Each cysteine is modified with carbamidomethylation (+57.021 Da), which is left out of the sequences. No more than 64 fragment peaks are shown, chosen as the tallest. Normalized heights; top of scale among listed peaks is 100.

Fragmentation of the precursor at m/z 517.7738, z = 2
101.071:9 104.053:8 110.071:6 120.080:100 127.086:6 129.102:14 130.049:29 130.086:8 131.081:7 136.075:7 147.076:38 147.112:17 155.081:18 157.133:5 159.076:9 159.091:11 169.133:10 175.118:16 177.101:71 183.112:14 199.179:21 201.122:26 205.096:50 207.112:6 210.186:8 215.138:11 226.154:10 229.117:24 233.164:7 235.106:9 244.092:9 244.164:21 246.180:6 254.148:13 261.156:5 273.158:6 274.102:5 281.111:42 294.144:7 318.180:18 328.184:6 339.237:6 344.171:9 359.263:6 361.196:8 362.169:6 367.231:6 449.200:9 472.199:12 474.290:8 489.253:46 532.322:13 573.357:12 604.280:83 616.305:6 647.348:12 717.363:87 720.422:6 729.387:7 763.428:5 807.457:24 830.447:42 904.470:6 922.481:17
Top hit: GFLIDQWR - 99%
Elemental formula: C49H71N13O12
Intensity explained: 54%
Backbone bonds with an ion: 6 of 7
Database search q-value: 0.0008
Observed mass: 1033.533 Da
Interpreted peaks:
imm Q: 101.071
imm F: 120.080
imm W: 159.091
y1: 175.118
a2: 177.101
int(ID-CO): 201.122
b2: 205.096
int(ID): 229.117
int(FL-CO): 233.164
int(DQ): 244.092
int(FL): 261.156
b3: 318.180
y2-NH3: 344.171
y2: 361.196
y3: 489.253
y4: 604.280
y5: 717.363
y6: 830.447

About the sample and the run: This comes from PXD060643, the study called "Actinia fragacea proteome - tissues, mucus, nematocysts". The specimen is from Actinia fragacea. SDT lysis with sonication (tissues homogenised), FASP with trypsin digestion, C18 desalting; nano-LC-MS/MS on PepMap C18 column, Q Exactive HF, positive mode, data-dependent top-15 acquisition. Proteins were subjected to digestion with trypsin. Tandem mass spectra were obtained on Q Exactive HF by means of HCD fragmentation.